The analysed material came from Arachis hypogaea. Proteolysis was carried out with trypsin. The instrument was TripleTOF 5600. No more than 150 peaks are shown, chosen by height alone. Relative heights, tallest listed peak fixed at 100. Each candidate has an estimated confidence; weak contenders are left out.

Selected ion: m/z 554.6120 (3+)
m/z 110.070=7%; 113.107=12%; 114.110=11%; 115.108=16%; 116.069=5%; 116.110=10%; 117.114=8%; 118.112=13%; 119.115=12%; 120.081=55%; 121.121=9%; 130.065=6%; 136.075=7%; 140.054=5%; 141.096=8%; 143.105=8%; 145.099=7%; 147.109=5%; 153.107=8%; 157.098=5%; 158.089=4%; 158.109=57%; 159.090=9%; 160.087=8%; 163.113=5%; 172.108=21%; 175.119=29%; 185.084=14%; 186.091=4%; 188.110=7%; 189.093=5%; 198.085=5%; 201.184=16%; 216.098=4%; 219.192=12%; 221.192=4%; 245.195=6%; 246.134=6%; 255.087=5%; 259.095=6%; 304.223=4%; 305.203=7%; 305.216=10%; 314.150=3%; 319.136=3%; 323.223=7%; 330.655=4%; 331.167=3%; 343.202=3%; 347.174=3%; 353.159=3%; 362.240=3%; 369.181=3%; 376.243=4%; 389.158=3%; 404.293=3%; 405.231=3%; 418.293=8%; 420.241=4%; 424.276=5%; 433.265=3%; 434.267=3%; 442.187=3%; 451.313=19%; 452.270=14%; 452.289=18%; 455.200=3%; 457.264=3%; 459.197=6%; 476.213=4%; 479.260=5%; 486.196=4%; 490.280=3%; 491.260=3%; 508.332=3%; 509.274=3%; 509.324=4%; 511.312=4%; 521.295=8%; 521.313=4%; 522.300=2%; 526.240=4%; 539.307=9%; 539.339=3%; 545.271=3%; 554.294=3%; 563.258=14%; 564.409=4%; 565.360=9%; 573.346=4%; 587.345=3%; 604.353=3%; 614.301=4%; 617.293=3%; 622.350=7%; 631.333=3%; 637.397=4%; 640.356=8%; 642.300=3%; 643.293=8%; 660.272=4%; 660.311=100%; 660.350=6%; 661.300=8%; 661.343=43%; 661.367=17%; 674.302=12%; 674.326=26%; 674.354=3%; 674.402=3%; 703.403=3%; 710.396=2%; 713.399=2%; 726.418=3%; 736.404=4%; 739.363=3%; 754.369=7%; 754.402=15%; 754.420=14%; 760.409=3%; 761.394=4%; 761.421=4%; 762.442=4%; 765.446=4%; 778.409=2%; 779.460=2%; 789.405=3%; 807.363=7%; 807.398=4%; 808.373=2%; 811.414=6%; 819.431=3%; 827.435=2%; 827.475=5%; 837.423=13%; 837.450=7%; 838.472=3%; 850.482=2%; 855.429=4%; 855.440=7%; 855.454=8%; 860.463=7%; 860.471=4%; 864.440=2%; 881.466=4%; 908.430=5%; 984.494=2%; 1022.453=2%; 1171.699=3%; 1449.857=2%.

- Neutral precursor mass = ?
  That works out to 1660.814 Da: (m/z − 1.00728) × 3.

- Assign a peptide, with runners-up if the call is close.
  [iTRAQ8plex]-FSTNTFPSWDR [very strong, 99%]

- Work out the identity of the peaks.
  113.107 tag reporter, 114.110 tag reporter, 115.108 tag reporter, 116.110 tag reporter, 117.114 tag reporter, 118.112 tag reporter, 119.115 tag reporter, 121.121 tag reporter, 158.089 y1-NH3, 159.090 immonium W, 175.119 y1, 330.655 y5++, 452.289 b1, 459.197 y3-NH3, 486.196 PSWD internal, 511.312 a2, 521.295 b2-H2O, 522.300 b2-H2O isotope, 539.307 b2, 563.258 y4, 622.350 b3-H2O, 640.356 b3, 642.300 y5-H2O, 643.293 y5-NH3, 660.311 y5, 736.404 b4-H2O, 754.402 b4, 807.363 y6, 808.373 y6 isotope, 837.450 b5-H2O, 855.454 b5, 908.430 y7, 984.494 b6-H2O, 1022.453 y8

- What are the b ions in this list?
  b1, b2, b3, b4 and b5.

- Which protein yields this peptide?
  glutamate synthase (NADH) (Ahy_A07g034061, A0A445CAS1), residues 372 to 382 (other genes whose proteins hold it: 4).